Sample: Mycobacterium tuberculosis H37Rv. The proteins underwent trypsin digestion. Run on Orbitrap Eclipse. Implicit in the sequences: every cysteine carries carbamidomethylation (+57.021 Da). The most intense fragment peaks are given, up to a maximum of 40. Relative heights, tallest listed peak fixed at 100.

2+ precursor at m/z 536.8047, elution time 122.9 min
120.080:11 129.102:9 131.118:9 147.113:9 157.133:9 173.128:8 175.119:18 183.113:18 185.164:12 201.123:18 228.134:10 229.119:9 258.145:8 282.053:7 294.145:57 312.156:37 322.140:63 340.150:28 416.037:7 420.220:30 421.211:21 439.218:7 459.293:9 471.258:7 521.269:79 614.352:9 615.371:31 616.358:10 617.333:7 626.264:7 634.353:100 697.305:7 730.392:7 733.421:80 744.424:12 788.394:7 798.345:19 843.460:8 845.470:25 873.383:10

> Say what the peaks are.
129.10 → y1-H2O
147.11 → y1
228.13 → b2
312.16 → b3-NH3
459.29 → y5
471.26 → y10-H2O^2
744.42 → y8
845.47 → y9

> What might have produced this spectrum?
1. LNTEGVAAAVK (very high, 99%)